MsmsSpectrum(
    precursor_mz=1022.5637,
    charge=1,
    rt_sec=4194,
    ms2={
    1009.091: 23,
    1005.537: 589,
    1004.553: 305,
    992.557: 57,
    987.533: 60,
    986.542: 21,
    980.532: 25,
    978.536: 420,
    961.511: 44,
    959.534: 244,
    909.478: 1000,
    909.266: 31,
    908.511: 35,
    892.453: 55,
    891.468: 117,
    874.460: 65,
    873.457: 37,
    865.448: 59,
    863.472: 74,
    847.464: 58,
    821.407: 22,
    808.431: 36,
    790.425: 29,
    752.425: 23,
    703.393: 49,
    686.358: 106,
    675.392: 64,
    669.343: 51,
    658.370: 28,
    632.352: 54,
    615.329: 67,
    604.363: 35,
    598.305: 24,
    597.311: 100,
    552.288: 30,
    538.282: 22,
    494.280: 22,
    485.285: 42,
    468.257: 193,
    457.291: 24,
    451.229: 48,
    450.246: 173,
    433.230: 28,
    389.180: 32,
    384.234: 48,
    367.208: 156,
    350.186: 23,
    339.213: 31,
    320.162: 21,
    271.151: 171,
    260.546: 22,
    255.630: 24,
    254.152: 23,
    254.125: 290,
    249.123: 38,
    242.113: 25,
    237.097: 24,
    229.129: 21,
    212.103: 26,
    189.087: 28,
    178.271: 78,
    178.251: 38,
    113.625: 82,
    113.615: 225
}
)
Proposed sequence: NRLTFASTL, probability 99%
Modified residues: none
Chemical formula: C45H75N13O14
Monoisotopic mass: 1021.5556 Da
Mass error: +0.8 ppm
Intensity explained: 34%
Protein match: DNA-directed RNA polymerase II subunit RPB2 (POLR2B, P30876)
Taxon: Homo sapiens
Measured neutral mass: 1021.556 Da
Order taken from the database: none
Fragment annotation: 538.282: y5 | 752.425: y7 +LT | 908.511: y8 +R | 271.151: b2 +NR | 384.234: b3 +L | 485.285: b4 +T | 632.352: b5 +F | 703.393: b6 +A | 790.425: b7 +S | 891.468: b8 +T | 468.257: b4-NH3 | 615.329: b5-NH3 | 686.358: b6-NH3 | 873.457: b8-H2O | 457.291: a4 | 675.392: a6 | 863.472: a8 | 1004.553: precursor-H2O | 1005.537: precursor-NH3 | 320.162: internal TFA

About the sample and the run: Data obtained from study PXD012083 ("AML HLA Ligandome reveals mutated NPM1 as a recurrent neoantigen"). This sample is of Homo sapiens origin. Sample conditions: clinical group: acute myeloid leukemia; extract: HLA-bound peptides (immunoprecipitation). Proteolytic digestion was not part of the sample preparation. The data were collected using HCD fragmentation.